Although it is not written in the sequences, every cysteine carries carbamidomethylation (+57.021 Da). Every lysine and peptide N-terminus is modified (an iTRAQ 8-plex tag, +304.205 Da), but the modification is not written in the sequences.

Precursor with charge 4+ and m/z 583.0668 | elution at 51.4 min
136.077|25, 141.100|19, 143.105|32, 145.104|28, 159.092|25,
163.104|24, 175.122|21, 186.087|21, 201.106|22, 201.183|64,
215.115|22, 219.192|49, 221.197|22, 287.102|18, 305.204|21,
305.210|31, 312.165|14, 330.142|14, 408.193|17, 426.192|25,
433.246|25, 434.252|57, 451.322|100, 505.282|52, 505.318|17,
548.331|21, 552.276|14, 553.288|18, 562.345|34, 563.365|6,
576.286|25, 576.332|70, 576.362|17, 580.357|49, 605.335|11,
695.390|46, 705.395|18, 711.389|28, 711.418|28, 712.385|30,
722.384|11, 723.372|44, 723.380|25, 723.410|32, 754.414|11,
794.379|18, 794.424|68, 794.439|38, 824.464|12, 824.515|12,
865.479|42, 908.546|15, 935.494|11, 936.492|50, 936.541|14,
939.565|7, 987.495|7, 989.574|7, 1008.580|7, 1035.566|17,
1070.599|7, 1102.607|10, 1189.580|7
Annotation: 451.32 y1+, 580.36 y2+, 711.39 y3+, 505.28 y6++, 434.25 b1+, 576.33 b3+, 723.41 b4+, 794.44 b5+, 865.48 b6+, 936.49 b7+, 1035.57 b8+, 562.35 y2-H2O+, 705.40 b4-H2O+, 548.33 a3+, 305.21 tag ion
Suggested sequence: EAAFAAAVLGDNALMEK - 0.99
Calculated monoisotopic mass: 2328.2609 Da
Precursor error: -9.8 ppm
Matched intensity: 39%
Bonds covered: 11 of 16
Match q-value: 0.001
Precursor neutral mass: 2328.238 Da
Residues whose order the peaks leave open: L9-D11, N12-L14

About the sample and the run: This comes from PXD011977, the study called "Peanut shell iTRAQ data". The biological source of the sample is Arachis hypogaea. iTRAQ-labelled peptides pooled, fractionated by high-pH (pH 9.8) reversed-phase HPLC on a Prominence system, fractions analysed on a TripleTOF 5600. Sample details: run type: fraction series; material: shell; extract: high-pH reversed-phase peptide fraction; itraq channels: mixed treatment conditions. The protein sample was treated with trypsin for digestion. These spectra were measured on TripleTOF 5600.